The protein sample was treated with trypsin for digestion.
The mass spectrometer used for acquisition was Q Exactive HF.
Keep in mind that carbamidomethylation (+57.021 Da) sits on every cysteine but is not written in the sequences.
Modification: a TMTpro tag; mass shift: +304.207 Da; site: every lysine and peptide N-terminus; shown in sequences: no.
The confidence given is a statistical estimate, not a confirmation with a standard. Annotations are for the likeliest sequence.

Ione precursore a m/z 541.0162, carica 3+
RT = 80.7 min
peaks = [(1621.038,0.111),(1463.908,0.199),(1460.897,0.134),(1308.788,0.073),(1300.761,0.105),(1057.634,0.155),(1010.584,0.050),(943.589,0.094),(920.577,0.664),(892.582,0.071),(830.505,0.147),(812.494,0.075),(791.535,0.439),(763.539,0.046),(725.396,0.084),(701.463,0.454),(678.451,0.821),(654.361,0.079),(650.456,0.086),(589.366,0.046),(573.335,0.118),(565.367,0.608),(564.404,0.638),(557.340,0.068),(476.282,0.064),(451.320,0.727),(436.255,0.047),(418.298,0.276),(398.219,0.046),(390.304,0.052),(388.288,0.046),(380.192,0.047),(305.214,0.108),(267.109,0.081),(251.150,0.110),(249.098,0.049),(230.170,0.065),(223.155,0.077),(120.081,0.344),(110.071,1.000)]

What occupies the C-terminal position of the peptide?
K (lysine).

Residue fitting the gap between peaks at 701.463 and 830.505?
The spacing comes out at 129.042. That corresponds to glutamate (E), residue mass 129.043.

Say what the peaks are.
451.32: y1 +K; 564.40: y2 +L; 701.46: y3 +H; 830.51: y4 +E; 943.59: y5 +L; 418.30: b1 +L; 565.37: b2 +F; 678.45: b3 +L; 791.54: b4 +L; 920.58: b5 +E; 1057.63: b6 +H; 812.49: y4-18; 390.30: a1; 650.46: a3; 763.54: a4; 892.58: a5; 1621.04: prec; 223.16: internal HL-28; 249.10: internal EH-18; 251.15: internal HL; 267.11: internal EH; 380.19: internal LEH; 110.07: Imm-H; 120.08: Imm-F; 305.21: tag ion

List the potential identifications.
LFLLEHLK - 99%

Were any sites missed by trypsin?
Zero missed sites.

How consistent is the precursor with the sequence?
A theoretical m/z of 541.0159 puts the error at +0.5 ppm.

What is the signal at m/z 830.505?
For m/z 830.505, the assignment is y4: the last 4 residues (EHLK), charge 1+.

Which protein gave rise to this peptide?
Active breakpoint cluster region-related protein (Abr, A0A0G2JTR4), residues 773 to 780.